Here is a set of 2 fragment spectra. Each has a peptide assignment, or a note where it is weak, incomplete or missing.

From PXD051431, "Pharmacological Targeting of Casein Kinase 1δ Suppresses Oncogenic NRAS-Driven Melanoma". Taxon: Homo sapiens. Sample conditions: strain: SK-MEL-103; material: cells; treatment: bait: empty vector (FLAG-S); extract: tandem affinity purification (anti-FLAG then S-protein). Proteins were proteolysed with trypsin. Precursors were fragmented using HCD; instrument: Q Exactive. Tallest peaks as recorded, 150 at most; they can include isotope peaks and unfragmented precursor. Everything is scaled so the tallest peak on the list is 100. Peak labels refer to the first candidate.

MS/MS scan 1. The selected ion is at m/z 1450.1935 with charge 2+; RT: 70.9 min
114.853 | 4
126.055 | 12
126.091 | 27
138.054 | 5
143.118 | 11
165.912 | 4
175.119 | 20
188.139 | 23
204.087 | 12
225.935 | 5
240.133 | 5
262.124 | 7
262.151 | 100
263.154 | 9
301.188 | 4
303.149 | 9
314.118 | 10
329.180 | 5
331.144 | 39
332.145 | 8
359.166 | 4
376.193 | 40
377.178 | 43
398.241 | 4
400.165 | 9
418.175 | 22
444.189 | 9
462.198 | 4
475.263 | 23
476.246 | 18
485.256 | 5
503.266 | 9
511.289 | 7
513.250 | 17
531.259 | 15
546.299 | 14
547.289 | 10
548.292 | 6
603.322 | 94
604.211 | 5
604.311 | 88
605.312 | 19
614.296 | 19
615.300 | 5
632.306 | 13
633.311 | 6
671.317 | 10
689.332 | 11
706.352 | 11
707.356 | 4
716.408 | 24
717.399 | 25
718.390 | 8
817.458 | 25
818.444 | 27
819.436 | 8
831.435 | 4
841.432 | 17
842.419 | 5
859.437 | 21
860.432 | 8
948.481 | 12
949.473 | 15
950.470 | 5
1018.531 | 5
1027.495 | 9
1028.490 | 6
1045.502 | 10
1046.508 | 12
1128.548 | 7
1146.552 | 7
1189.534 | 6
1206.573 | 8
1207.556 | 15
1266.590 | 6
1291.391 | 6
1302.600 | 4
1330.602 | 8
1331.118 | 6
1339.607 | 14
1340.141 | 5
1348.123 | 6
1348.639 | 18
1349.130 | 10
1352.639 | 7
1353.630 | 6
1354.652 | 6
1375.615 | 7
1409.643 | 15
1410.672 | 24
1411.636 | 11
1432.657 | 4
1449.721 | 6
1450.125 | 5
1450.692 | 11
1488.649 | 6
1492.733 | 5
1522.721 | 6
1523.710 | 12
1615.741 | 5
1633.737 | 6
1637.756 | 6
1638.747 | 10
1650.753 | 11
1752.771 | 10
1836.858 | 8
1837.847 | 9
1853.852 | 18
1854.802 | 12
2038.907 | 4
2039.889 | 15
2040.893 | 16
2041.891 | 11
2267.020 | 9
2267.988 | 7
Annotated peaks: 175.119 y_1+ | 475.263 y_4+ | 485.256 a_4+ | 513.250 b_4+ | 603.322 y_5+ | 716.408 y_6+ | 842.419 b_7-CH4SO+ | 1409.643 b_11+ | 1523.710 b_13+ | 1638.747 b_14+
Top hit: DHLFFVM[+15.9949]EFLNGGDLMYHIQDKGR via the M+1 peak 0.20 or DHLFFVM[+15.9949]EFLNGGDLMYHIQ[+0.9840]DKGR 0.15 or DHLFFVM[+15.9949]EFLN[+0.9840]GGDLMYHIQDKGR 0.05

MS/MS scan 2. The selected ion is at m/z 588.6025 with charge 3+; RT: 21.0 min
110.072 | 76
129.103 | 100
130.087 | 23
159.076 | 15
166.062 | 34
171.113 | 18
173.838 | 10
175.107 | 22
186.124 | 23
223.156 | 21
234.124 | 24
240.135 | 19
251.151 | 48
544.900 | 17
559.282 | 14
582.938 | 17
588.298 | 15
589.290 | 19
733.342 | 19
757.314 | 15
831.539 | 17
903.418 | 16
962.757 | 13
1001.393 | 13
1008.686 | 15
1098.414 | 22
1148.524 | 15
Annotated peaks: 110.072 immonium H | 129.103 y_1-H2O+ | 130.087 y_1-NH3+ | 186.124 y_2-H2O+ | 223.156 a_2+ | 251.151 b_2+ | 757.314 y_13++ | 1001.393 y_8+ | 1098.414 y_9+
Top hit: IHTGEKPYGC[+57.0215]QEC[+57.0215]GK 0.20 or IHTGEKPYEC[+57.0215]NAC[+57.0215]GK 0.20 or IHTGEKPYAC[+57.0215]NEC[+57.0215]GK 0.15